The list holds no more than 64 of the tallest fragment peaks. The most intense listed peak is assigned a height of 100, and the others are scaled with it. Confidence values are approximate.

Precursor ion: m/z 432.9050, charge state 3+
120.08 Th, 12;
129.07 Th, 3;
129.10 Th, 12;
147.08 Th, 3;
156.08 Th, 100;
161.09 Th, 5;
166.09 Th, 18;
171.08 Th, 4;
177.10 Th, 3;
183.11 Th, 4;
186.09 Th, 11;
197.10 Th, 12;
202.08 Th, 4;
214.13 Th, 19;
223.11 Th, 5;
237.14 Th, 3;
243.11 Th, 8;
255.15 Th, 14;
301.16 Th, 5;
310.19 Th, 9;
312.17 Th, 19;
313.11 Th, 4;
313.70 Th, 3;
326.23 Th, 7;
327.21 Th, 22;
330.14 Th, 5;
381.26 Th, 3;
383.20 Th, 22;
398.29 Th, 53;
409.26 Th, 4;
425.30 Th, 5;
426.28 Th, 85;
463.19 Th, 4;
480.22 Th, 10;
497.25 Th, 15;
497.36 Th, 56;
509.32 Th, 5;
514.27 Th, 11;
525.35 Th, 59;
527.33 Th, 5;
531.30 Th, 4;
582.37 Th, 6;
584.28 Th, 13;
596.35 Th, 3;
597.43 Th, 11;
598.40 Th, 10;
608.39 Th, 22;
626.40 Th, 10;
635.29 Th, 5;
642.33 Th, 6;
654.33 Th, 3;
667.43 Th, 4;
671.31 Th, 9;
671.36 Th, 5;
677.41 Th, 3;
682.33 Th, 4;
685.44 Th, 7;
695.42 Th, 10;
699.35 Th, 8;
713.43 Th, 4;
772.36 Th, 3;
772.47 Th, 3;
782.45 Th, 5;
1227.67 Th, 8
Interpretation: GRIVVTSSNAGVH
Match confidence: 0.99
PTMs: none
Formula: C54H93N19O18
Calculated mass: 1295.6946 Da
Error: -1.1 ppm
Share of listed intensity explained: 77%
Backbone bonds with an ion: 11 of 12
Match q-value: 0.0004
Protein match: SCP2 domain-containing protein (dhs-28, Q21481)
Location: 142-154
Termini: one end was not made by the enzyme
Residues the ladder does not order: G1-R2
Peak assignments:
ion	m/z
int AG	129.07
y(1)	156.08
int NA	186.09
b(2)-NH3	197.10
int SN	202.08
b(2)	214.13
y(2)-H2O	237.14
int NAG	243.11
y(2)	255.15
b(3)-NH3	310.19
y(3)	312.17
b(6)²⁺	313.70
b(3)	327.21
int SNAG	330.14
y(4)	383.20
a(4)	398.29
b(4)-NH3	409.26
b(4)	426.28
y(5)-NH3	480.22
y(5)	497.25
a(5)	497.36
b(5)	525.35
y(6)	584.28
a(6)	598.40
b(6)-H2O	608.39
b(6)	626.40
y(7)	671.31
a(7)	685.44
b(7)-H2O	695.42
b(7)	713.43
y(8)	772.36
b(8)-H2O	782.45

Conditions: Origin (species): Caenorhabditis elegans. Digestion of the proteins employed chymotrypsin.